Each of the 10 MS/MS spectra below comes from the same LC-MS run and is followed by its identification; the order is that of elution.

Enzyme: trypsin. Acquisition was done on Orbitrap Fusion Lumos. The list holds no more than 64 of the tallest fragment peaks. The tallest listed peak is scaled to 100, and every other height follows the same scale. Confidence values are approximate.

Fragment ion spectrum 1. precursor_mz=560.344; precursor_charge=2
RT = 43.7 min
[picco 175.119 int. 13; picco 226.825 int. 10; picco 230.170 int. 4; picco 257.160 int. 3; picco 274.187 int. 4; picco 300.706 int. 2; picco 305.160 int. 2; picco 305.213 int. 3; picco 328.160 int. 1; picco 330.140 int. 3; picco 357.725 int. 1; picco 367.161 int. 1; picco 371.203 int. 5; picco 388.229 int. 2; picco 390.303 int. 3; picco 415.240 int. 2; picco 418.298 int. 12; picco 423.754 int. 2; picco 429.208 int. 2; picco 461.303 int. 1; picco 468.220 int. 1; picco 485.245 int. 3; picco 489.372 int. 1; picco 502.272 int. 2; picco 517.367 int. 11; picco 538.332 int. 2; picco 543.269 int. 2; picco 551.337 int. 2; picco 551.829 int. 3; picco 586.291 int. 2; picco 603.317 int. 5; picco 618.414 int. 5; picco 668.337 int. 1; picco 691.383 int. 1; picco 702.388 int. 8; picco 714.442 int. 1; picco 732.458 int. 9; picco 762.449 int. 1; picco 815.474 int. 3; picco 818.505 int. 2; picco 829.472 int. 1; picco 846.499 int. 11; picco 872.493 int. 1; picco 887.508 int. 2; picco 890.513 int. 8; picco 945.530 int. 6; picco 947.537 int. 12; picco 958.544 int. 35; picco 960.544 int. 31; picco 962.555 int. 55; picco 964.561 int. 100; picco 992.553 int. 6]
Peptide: [TMTpro]-LVTNNVR
Assignment confidence: firm
Also possible: none in contention
Backbone bonds with an ion: 6 of 6
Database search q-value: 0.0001
Measured neutral mass: 1118.673 Da
Residues the ladder does not order: none
Peaks accounted for: [(175.119, "y1"), (418.298, "b1"), (517.367, "b2"), (846.499, "b5"), (732.458, "b4"), (702.388, "y6"), (618.414, "b3"), (371.203, "y3-NH3"), (603.317, "y5"), (274.187, "y2"), (390.303, "a1"), (485.245, "y4-NH3"), (551.829, "precursor-NH3²⁺"), (257.160, "y2-NH3"), (305.213, "whole tag"), (330.140, "TNN internal"), (429.208, "VTNN internal"), (551.337, "precursor-H2O²⁺"), (502.272, "y4"), (818.505, "a5"), (388.229, "y3"), (586.291, "y5-NH3"), (489.372, "a2"), (829.472, "b5-NH3"), (328.160, "NNV internal"), (714.442, "b4-H2O")]

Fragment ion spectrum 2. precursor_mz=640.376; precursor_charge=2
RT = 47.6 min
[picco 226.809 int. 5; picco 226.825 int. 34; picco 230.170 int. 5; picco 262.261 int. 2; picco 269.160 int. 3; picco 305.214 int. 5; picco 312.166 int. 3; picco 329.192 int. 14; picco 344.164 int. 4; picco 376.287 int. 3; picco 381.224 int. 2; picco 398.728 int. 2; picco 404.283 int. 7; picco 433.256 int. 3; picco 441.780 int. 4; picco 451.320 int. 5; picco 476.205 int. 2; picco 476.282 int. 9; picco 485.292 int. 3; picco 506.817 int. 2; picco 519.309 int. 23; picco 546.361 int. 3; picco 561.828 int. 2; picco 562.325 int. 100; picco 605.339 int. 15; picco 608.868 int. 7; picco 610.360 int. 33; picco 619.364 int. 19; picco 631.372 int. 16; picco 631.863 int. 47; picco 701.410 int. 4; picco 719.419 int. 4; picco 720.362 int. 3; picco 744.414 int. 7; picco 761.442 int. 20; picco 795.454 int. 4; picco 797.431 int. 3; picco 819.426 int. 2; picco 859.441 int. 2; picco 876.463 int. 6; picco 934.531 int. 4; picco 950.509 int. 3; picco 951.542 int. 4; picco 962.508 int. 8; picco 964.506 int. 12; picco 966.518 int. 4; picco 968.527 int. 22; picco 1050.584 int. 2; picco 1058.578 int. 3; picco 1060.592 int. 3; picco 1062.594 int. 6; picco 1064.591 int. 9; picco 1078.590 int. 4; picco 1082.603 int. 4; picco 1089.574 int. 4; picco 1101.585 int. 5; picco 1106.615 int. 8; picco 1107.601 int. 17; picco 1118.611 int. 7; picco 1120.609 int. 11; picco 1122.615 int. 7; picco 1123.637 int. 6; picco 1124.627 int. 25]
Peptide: [TMTpro]-VDYLRPGR
Assignment confidence: good
Also possible: none in contention
Backbone bonds with an ion: 4 of 7
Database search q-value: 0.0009
Measured neutral mass: 1278.737 Da
Residues the ladder does not order: Y3-L4, P6-R8
Peaks accounted for: [(631.863, "precursor-NH3²⁺"), (519.309, "b2"), (761.442, "y6"), (631.372, "precursor-H2O²⁺"), (329.192, "y3"), (476.282, "b5²⁺"), (744.414, "y6-NH3"), (404.283, "b1"), (876.463, "y7"), (305.214, "whole tag"), (795.454, "b4"), (934.531, "b5-NH3"), (951.542, "b5"), (312.166, "y3-NH3"), (433.256, "YLR internal"), (485.292, "y4"), (376.287, "a1"), (381.224, "y6²⁺"), (859.441, "y7-NH3")]

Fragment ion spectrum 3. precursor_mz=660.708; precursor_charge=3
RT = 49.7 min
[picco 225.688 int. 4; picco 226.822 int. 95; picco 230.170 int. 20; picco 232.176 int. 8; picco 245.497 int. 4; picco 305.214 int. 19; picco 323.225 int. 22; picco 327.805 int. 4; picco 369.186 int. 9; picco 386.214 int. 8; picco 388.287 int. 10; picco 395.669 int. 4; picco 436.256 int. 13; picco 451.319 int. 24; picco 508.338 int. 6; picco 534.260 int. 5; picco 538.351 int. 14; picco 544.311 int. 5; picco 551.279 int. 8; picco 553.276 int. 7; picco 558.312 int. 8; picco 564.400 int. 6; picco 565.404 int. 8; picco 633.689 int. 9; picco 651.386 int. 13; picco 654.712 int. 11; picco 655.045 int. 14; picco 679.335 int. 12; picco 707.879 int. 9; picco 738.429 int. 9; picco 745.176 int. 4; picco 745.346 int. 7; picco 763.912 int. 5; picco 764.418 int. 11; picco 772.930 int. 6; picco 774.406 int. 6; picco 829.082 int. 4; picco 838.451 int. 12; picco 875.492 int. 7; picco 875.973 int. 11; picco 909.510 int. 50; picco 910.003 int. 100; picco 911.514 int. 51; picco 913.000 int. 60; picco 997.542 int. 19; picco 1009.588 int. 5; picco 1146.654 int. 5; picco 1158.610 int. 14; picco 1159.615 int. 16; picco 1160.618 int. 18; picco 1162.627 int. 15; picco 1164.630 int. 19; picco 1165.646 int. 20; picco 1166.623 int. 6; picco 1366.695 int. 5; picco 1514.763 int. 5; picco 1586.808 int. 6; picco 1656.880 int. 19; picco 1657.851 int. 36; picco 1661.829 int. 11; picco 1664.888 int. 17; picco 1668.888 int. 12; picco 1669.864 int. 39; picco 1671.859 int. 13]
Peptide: [TMTpro]-MQDMK[TMTpro]AESK[TMTpro]
Assignment confidence: good
Also possible: none in contention
Backbone bonds with an ion: 5 of 8
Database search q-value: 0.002
Measured neutral mass: 1979.102 Da
Residues the ladder does not order: Q2-D3, M4-K5, A6-E7
Peaks accounted for: [(451.319, "y1"), (305.214, "whole tag"), (538.351, "y2"), (651.386, "y6²⁺"), (436.256, "b1"), (679.335, "b3"), (764.418, "y8-NH3²⁺"), (738.429, "y4"), (772.930, "y8²⁺")]

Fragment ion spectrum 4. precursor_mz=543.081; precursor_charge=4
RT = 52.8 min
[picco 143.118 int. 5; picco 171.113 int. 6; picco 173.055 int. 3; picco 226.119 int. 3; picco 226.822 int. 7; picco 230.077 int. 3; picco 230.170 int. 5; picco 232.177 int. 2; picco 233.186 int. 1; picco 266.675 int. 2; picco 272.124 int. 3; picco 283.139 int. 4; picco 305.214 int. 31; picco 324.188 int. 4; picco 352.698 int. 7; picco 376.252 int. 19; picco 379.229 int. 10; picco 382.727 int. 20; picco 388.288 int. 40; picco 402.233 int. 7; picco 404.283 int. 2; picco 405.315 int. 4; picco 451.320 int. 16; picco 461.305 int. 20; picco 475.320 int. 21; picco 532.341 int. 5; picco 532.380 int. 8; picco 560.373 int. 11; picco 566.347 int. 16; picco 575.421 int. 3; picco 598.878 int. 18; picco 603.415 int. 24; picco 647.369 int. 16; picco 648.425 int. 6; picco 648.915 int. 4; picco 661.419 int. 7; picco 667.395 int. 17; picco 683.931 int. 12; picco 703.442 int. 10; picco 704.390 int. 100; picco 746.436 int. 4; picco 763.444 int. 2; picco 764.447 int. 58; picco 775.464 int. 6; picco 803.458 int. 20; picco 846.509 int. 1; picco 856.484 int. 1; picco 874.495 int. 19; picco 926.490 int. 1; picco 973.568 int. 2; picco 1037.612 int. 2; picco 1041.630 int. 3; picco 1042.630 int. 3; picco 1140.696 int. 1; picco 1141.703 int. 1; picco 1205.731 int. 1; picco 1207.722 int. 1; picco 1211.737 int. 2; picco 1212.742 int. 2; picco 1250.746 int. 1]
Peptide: [TMTpro]-AVGDGVAVK[TMTpro]PTDK[TMTpro]
Assignment confidence: firm
Also possible: none in contention
Backbone bonds with an ion: 12 of 12
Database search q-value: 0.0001
Measured neutral mass: 2168.295 Da
Residues the ladder does not order: none
Peaks accounted for: [(704.390, "b5"), (764.447, "y4"), (305.214, "whole tag"), (603.415, "AVK[TMTpro] internal"), (475.320, "b2"), (803.458, "b6"), (382.727, "y4²⁺"), (376.252, "b1"), (874.495, "b7"), (598.878, "y5²⁺"), (667.395, "y3"), (566.347, "y2"), (451.320, "y1"), (647.369, "b4"), (683.931, "y7²⁺"), (703.442, "b9²⁺"), (532.380, "VK[TMTpro] internal"), (171.113, "VA internal"), (775.464, "a6"), (532.341, "b3"), (143.118, "VA-CO internal"), (746.436, "y4-H2O"), (230.077, "GDG internal"), (173.055, "GD internal"), (272.124, "VGD internal"), (973.568, "b8"), (856.484, "b7-H2O")]

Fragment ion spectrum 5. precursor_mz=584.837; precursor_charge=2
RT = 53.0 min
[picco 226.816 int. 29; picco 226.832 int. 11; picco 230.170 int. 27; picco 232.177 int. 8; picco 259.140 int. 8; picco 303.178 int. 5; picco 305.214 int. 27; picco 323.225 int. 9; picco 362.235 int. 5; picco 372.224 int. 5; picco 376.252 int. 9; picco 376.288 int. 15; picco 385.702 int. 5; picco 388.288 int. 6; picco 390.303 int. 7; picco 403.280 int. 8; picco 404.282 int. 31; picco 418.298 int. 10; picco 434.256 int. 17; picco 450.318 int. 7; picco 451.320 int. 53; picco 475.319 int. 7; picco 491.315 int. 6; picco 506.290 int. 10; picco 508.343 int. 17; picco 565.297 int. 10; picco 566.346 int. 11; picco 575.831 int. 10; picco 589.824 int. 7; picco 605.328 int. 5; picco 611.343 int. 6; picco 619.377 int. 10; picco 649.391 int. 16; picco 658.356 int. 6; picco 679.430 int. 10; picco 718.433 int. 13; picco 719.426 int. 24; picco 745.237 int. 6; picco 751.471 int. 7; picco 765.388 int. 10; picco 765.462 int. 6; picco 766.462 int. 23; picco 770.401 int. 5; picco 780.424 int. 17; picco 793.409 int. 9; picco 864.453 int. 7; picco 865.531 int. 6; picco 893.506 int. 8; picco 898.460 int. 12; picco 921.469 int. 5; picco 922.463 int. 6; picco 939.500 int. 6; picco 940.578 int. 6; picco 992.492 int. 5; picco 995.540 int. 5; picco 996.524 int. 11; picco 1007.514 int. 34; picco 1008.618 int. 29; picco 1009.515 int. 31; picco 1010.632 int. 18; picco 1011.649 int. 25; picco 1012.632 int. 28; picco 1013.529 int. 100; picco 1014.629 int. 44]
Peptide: [TMTpro]-VGTSMLTR
Assignment confidence: good
Also possible: none in contention
Backbone bonds with an ion: 3 of 7
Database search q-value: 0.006
Measured neutral mass: 1167.659 Da
Residues the ladder does not order: G2-M5, T7-R8
Peaks accounted for: [(404.282, "b1"), (305.214, "whole tag"), (780.424, "b5"), (376.288, "a1"), (765.388, "y7"), (575.831, "precursor-H2O²⁺"), (893.506, "b6"), (259.140, "y2-NH3"), (372.224, "y3-NH3")]

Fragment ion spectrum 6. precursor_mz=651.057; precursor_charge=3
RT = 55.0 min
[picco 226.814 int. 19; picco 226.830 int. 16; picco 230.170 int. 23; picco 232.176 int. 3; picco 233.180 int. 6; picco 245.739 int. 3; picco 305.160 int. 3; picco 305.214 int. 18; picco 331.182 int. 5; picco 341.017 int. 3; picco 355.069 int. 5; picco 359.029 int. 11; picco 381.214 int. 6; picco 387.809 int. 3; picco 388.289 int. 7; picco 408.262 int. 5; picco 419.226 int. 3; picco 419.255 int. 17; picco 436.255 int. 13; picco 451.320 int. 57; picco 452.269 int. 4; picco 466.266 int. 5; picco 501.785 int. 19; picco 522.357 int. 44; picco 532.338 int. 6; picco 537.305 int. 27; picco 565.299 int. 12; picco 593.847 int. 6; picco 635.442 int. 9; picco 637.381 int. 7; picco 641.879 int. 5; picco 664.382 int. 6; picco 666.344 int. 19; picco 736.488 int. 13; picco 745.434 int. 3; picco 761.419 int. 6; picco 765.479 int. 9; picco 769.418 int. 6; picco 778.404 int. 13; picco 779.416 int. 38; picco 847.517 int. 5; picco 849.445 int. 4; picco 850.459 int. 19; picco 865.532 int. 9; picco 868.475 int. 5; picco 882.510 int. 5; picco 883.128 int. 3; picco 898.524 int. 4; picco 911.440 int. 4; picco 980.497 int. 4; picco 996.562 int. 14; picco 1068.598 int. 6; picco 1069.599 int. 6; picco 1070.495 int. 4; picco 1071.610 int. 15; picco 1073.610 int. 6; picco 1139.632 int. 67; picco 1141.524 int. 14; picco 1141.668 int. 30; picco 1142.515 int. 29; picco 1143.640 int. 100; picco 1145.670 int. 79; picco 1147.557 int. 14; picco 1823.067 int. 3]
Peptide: [TMTpro]-RGGADGIAAINTVK[TMTpro]
Assignment confidence: good
Also possible: none in contention
Backbone bonds with an ion: 6 of 13
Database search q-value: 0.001
Measured neutral mass: 1950.149 Da
Residues the ladder does not order: R1-D5, G6-I7, N11-V13
Peaks accounted for: [(451.320, "y1"), (537.305, "b9²⁺"), (501.785, "b8²⁺"), (305.214, "whole tag"), (765.479, "y4"), (761.419, "b5"), (381.214, "b5²⁺"), (1073.610, "b9"), (593.847, "b10²⁺"), (466.266, "b7²⁺")]

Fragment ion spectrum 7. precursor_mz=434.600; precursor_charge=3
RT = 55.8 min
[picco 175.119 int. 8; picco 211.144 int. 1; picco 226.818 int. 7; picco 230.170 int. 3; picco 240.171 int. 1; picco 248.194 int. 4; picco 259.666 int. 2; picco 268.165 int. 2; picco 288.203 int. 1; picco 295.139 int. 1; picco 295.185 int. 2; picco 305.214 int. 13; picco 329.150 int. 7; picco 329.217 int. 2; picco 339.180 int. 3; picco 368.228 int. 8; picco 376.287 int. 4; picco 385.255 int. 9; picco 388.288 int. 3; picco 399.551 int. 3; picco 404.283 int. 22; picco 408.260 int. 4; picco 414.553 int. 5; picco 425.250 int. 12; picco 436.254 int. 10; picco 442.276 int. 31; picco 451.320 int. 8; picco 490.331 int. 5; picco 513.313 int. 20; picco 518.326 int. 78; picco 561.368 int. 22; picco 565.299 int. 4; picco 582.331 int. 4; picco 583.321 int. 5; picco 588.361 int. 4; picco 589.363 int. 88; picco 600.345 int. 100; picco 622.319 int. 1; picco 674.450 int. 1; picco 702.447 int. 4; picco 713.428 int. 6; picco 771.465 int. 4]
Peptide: [TMTpro]-VNAISAGPIR
Assignment confidence: firm
Also possible: none in contention
Backbone bonds with an ion: 9 of 9
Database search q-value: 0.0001
Measured neutral mass: 1300.778 Da
Residues the ladder does not order: none
Peaks accounted for: [(600.345, "y6"), (589.363, "b3"), (518.326, "b2"), (442.276, "y4"), (561.368, "a3"), (404.283, "b1"), (513.313, "y5"), (305.214, "whole tag"), (425.250, "y4-NH3"), (385.255, "y3"), (368.228, "y3-NH3"), (175.119, "y1"), (713.428, "y7"), (583.321, "y6-NH3"), (490.331, "a2"), (582.331, "y6-H2O"), (376.287, "a1"), (771.465, "b5-H2O"), (702.447, "b4"), (268.165, "GPI internal"), (211.144, "PI internal"), (674.450, "a4"), (288.203, "y2")]

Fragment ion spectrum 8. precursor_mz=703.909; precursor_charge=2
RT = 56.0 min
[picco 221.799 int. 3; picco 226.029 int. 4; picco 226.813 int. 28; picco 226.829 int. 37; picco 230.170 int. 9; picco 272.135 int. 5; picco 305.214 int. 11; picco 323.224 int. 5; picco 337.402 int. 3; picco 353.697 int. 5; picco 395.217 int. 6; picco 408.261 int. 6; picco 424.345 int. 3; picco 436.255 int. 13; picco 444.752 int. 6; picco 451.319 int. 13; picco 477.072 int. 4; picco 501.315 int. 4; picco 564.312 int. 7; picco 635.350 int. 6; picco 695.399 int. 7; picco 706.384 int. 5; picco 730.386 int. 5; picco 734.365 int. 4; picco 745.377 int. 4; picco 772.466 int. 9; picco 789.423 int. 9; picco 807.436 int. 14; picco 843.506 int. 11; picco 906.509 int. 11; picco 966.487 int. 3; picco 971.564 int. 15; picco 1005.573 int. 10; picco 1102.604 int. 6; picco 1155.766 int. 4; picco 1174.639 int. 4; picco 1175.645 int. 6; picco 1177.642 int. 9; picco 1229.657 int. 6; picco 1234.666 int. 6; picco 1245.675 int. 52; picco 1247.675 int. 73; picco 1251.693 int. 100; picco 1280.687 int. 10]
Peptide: [TMTpro]-MQAATVVINR
Assignment confidence: firm
Also possible: none in contention
Backbone bonds with an ion: 7 of 9
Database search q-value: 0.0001
Measured neutral mass: 1405.803 Da
Residues the ladder does not order: I8-R10
Peaks accounted for: [(971.564, "y9"), (807.436, "b5"), (436.255, "b1"), (843.506, "y8"), (906.509, "b6"), (305.214, "whole tag"), (1005.573, "b7"), (789.423, "b5-H2O"), (772.466, "y7"), (695.399, "precursor-NH3²⁺"), (564.312, "b2"), (408.261, "a1"), (635.350, "b3"), (272.135, "y2-NH3"), (706.384, "b4"), (501.315, "y4")]

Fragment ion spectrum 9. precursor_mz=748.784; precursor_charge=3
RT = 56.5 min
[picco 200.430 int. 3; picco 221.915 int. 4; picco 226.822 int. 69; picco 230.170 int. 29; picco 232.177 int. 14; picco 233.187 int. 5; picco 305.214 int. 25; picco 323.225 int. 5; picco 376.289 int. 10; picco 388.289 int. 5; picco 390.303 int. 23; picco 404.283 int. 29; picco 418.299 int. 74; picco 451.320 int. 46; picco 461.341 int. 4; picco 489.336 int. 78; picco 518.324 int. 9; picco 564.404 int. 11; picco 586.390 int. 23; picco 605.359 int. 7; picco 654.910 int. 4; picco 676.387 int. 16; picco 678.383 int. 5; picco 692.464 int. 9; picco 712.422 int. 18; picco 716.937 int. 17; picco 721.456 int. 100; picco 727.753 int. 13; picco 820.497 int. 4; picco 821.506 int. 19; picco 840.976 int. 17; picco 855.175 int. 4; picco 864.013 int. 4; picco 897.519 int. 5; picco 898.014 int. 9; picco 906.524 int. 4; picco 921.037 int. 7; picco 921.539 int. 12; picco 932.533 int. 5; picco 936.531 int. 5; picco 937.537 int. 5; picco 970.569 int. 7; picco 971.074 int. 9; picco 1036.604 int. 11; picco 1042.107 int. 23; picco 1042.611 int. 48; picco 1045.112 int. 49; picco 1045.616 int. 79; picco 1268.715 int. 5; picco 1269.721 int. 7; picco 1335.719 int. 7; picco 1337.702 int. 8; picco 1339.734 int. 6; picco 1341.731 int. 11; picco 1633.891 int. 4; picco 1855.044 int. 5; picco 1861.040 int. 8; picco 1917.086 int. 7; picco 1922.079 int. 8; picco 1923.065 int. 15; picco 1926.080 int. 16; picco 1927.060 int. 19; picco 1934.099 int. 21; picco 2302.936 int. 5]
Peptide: [TMTpro]-VNSALSK[TMTpro]DEQIK[TMTpro]
Assignment confidence: firm
Also possible: none in contention
Backbone bonds with an ion: 8 of 11
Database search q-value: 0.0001
Measured neutral mass: 2243.330 Da
Residues the ladder does not order: A4-K7
Peaks accounted for: [(451.320, "y1"), (404.283, "b1"), (305.214, "whole tag"), (821.506, "y4"), (712.422, "b8²⁺"), (840.976, "b10²⁺"), (921.539, "y11²⁺ isotope"), (564.404, "y2"), (376.289, "a1"), (898.014, "b11²⁺ isotope"), (518.324, "b2"), (692.464, "y3"), (605.359, "b3"), (921.037, "y11²⁺"), (937.537, "y5 isotope"), (897.519, "b11²⁺"), (936.531, "y5"), (654.910, "b7²⁺"), (820.497, "y9²⁺"), (864.013, "y10²⁺")]

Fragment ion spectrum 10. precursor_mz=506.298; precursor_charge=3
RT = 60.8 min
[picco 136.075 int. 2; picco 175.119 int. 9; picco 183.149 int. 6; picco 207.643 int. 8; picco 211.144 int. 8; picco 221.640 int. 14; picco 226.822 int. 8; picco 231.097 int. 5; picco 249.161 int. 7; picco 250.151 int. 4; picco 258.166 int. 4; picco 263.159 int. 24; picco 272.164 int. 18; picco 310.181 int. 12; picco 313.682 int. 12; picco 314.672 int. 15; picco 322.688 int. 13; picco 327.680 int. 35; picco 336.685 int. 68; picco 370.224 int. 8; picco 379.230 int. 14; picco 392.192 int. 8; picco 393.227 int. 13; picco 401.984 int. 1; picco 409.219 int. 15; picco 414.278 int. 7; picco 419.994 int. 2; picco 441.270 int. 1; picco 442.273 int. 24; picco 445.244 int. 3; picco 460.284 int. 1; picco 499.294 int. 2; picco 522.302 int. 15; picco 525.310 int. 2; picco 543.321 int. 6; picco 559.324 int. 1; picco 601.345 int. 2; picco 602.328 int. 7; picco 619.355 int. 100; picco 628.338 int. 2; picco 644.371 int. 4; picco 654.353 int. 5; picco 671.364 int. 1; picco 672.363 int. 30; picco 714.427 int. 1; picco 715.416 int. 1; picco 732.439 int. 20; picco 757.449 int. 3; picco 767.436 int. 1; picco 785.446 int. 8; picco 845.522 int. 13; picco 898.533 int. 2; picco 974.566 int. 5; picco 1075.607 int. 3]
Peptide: [TMTpro]-HTEILPLYAR
Assignment confidence: firm
Also possible: none in contention
Backbone bonds with an ion: 8 of 9
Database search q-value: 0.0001
Measured neutral mass: 1515.872 Da
Residues the ladder does not order: Y8-A9
Peaks accounted for: [(619.355, "y5"), (336.685, "b3²⁺"), (327.680, "b3-H2O²⁺"), (672.363, "b3"), (263.159, "b2-H2O²⁺"), (442.273, "b1"), (732.439, "y6"), (272.164, "b2²⁺"), (522.302, "y4"), (409.219, "y3"), (221.640, "b1²⁺"), (845.522, "y7"), (393.227, "b4²⁺"), (310.181, "y5²⁺"), (175.119, "y1"), (211.144, "LP internal"), (785.446, "b4"), (392.192, "y3-NH3"), (602.328, "y5-NH3"), (414.278, "a1"), (543.321, "b2"), (183.149, "LP-CO internal"), (231.097, "TE internal"), (654.353, "b3-H2O"), (974.566, "y8"), (644.371, "a3"), (445.244, "PLYA internal"), (1075.607, "y9"), (757.449, "a4"), (525.310, "b2-H2O"), (136.075, "imm Y"), (898.533, "b5"), (715.416, "y6-NH3"), (767.436, "b4-H2O")]